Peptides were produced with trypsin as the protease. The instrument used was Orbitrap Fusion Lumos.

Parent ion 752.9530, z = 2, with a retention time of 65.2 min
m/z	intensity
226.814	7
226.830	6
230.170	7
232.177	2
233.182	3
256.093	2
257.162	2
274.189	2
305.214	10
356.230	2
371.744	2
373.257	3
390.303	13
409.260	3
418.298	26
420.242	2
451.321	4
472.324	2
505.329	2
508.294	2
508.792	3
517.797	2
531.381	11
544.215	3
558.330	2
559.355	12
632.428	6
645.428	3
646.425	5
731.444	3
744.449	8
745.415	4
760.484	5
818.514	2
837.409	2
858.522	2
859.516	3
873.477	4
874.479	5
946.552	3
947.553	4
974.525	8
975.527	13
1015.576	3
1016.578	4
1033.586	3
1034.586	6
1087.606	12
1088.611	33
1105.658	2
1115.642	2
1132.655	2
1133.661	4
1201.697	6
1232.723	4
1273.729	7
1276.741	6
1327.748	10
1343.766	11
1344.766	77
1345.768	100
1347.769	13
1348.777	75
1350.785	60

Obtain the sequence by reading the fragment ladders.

The precursor, m/z 752.9530 with charge state 2+, has neutral mass 1503.891 Da.

y series | from C-terminus | start H2O + H+ (19.018):
y2 274.189: +255.171 = tentatively R + V, order unknown
y3 373.257: +99.068 = V
y4 472.324: +99.067 = V
y5 559.355: +87.031 = S
y ion 745.415: +186.060 = tentatively W, or A + D, or E + G, order unknown
y ion 873.477: +128.062 = Q
y ion 974.525: +101.048 = T
y ion 1087.606: +113.081 = L/I
What is left from the last y ion to MH+: 417.29 = L/I with the terminal +304.21

The b ions, taken from the N-terminus, build up from a proton (1.007):
b1 418.298: +417.291 = L/I with the terminal +304.21
b2 531.381: +113.083 = L/I
b3 632.428: +101.047 = T
b4 760.484: +128.056 = Q
b ion 946.552: +186.068 = tentatively W, or A + D, or E + G, order unknown
b ion 1033.586: +87.034 = S
b ion 1132.655: +99.069 = V
Going from the last b ion to the whole peptide (MH+ minus water): 354.23 = residues left unassigned

Combined: (tmtpro)-LLTQ<gap 186.068>SVV<gap 255.171>. These steps give only the mass of each gap. Mass does not tell L from I, so L stands for either.

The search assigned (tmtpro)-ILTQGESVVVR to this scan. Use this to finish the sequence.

- GE: calculated 186.064, observed 186.068
- VR: calculated 255.170, observed 255.171
The peptide's calculated mass is 1503.895 Da.

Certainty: near certain, 99%
Matched peaks: 257.162 (y2-NH3) | 274.189 (y2) | 305.214 (intact tag) | 356.230 (y3-NH3) | 373.257 (y3) | 390.303 (a1) | 418.298 (b1) | 472.324 (y4) | 531.381 (b2) | 559.355 (y5) | 632.428 (b3) | 744.449 (prec-NH3 2+) | 745.415 (y7) | 760.484 (b4) | 873.477 (y8) | 874.479 (y8 M+1) | 946.552 (b6) | 974.525 (y9) | 1015.576 (b7-H2O) | 1033.586 (b7) | 1087.606 (y10) | 1132.655 (b8)